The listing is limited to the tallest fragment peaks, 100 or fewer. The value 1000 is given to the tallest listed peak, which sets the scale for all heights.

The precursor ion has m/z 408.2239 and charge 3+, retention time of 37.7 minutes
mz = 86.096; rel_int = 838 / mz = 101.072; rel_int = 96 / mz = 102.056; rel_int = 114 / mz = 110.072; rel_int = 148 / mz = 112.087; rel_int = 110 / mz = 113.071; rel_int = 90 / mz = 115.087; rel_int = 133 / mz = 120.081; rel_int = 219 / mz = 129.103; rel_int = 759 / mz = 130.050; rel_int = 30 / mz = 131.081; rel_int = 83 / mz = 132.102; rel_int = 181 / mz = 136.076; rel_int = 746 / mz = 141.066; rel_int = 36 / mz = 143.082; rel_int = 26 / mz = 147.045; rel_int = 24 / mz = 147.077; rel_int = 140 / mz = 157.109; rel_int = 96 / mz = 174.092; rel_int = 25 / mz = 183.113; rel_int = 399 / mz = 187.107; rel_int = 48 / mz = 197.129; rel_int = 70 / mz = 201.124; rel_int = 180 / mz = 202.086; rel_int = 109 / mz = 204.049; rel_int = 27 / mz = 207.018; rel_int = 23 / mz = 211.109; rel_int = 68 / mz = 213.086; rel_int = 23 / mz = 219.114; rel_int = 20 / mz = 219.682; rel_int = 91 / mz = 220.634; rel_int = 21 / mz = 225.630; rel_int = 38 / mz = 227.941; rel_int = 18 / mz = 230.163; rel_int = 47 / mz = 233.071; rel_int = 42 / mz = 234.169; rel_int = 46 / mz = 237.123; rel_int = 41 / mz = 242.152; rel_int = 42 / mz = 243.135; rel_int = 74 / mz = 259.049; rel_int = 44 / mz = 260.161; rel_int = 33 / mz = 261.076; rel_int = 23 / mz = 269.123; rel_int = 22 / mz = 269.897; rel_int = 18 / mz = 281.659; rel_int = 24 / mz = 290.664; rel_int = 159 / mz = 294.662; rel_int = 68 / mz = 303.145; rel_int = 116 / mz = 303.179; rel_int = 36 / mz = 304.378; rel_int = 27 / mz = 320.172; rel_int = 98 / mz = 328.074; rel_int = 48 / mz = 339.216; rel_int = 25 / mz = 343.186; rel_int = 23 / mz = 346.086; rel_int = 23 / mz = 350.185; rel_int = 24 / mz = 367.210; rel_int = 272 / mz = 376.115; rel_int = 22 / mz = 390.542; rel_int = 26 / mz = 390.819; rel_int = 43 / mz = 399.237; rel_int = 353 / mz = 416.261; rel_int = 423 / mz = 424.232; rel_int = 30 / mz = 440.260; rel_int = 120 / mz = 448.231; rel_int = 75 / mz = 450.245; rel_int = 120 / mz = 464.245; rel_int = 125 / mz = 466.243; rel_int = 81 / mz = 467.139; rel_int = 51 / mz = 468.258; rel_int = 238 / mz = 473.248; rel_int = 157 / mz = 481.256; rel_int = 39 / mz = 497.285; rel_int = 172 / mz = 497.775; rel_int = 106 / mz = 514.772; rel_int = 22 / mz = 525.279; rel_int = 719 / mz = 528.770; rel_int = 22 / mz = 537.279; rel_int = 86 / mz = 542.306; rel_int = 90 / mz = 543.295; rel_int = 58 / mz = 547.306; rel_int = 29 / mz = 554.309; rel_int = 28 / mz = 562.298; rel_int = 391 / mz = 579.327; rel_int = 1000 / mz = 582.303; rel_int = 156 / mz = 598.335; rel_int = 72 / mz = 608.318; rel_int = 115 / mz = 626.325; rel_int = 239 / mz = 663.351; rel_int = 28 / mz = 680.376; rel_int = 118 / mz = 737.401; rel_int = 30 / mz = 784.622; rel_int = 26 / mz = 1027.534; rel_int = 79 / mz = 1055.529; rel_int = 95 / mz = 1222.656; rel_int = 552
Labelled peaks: 132.102 (y1) | 260.161 (y2) | 416.261 (y3) | 579.327 (y4) | 680.376 (y5) | 737.401 (y6) | 497.775 (y8++) | 547.306 (y9++) | 543.295 (b5) | 242.152 (y2-H2O) | 243.135 (y2-NH3) | 399.237 (y3-NH3) | 562.298 (y4-NH3) | 663.351 (y5-NH3) | 211.109 (b2-H2O) | 367.210 (b3-H2O) | 468.258 (b4-H2O) | 525.279 (b5-H2O) | 626.325 (b6-H2O) | 473.248 (b8-H2O++) | 537.279 (b9-H2O++) | 102.056 (a1) | 201.124 (a2) | 1222.656 (parent) | 320.172 (internal YR) | 448.231 (internal YRQ) | 86.096 (L/I immonium) | 101.072 (Q immonium) | 112.087 (R-NH3 immonium) | 136.076 (Y immonium)
Match: EVRTGTYRQL
Certainty: 99%
Alternative assignments: none
PTMs: none
Formula: C52H87N17O17
Monoisotopic mass: 1221.6466 Da
Cleavages seen: 8 of 9
Precursor neutral mass: 1221.650 Da

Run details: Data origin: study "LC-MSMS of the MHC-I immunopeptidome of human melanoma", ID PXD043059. Organism(s): Homo sapiens. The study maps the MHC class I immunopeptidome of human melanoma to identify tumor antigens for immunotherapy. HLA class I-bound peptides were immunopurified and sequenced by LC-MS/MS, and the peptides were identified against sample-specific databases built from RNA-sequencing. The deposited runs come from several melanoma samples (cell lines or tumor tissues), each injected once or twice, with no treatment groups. Recorded for this sample: extract: MHC class I immunoprecipitated peptides. The peptides were measured without protease digestion. Measurements were performed with orbitrap as the instrument.